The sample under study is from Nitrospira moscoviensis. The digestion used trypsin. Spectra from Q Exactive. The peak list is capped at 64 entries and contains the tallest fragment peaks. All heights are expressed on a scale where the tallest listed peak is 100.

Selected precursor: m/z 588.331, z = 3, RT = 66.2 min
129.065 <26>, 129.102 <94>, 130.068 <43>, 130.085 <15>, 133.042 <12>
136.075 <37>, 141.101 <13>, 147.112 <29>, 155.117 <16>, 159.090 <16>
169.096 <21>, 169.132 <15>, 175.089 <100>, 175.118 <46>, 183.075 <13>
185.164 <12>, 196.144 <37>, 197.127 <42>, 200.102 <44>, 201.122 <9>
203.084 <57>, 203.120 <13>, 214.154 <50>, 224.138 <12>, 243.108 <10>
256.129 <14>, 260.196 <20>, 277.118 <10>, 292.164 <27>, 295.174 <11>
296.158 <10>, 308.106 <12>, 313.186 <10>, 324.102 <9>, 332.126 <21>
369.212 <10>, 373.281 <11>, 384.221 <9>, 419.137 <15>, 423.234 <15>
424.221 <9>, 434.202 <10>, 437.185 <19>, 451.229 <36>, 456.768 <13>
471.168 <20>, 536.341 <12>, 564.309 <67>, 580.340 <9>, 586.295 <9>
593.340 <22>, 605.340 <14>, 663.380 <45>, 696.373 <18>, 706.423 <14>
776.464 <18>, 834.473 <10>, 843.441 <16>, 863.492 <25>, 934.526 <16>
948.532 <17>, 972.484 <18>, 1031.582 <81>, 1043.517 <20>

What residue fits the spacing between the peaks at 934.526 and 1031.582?
The gap equals 97.056 and corresponds to proline (P), which has a residue mass of 97.053.

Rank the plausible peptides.
QIAQYKPASLVLFER (0.99)

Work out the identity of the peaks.
y1	175.118
y3	451.229
y4	564.309
y5	663.380
y6	776.464
y7	863.492
y8	934.526
y9	1031.582
y10^2	580.340
b3	313.186
y3-NH3	434.202
b2-H2O	224.138
b3-H2O	295.174
b3-NH3	296.158
b4-H2O	423.234
b4-NH3	424.221
b5-H2O	586.295
a2	214.154
int. PAS	256.129
int. PASL	369.212
int. KPAS	384.221
Imm-Y	136.075
Further peaks fit a co-eluting peptide: MAEFC(cam)YLIK (2+), giving y1 147.112, b2 203.084, y2 260.196, b3 332.126, y3 373.281, y4 536.341, y5 696.373, y6 843.441, y7 972.484, y8 1043.517